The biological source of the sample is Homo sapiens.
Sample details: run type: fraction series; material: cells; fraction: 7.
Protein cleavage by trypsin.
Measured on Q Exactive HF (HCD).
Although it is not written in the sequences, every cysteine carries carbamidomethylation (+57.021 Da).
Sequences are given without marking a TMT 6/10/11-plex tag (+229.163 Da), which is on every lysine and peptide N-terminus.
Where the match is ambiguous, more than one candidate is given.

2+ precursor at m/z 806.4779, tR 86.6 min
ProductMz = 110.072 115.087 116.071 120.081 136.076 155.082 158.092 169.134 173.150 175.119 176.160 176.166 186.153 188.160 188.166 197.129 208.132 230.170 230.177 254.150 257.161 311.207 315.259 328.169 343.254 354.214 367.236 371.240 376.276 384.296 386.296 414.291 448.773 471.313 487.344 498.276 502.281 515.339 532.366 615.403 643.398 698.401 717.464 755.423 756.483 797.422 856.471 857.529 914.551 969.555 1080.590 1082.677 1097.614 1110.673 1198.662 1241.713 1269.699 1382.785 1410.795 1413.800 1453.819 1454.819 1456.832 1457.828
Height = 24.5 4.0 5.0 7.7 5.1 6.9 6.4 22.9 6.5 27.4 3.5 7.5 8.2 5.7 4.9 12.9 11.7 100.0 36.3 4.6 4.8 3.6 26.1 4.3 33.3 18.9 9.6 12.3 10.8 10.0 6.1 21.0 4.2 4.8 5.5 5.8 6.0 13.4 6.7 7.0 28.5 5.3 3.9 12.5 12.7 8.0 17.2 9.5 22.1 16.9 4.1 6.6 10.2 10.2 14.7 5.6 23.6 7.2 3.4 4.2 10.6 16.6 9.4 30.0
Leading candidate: LATQLTGPVMPVR (high, 99%)
PTMs: only the fixed ones
Chemical formula: C69[13C]4H127N18[15N]O19S
Theoretical neutral mass: 1610.9381 Da
Mass error: +2.0 ppm
Bonds covered: 10 of 12
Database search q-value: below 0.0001
From protein: Large ribosomal subunit protein eL13 (RPL13, P26373)
Measured neutral mass: 1610.941 Da
Residues the ladder does not order: P8-V9, P11-V12
Peak labels: internal-GP (155.08), y1-17 (158.09), internal-PV-28 (169.13), y1 (175.12), internal-PV (197.13), whole tag (230.17), internal-GPV (254.15), y2-17 (257.16), a1 (315.26), internal-PVM (328.17), b1 (343.25), y3-17 (354.21), y3 (371.24), a2 (386.30), b2 (414.29), a3 (487.34), y4 (502.28), b3 (515.34), a4 (615.40), b4 (643.40), y6 (698.40), y7 (755.42), b5 (756.48), y8 (856.47), b6 (857.53), b7 (914.55), y9 (969.56), y10-17 (1080.59), a9 (1082.68), y10 (1097.61), b9 (1110.67), y11 (1198.66), b10 (1241.71), y12 (1269.70)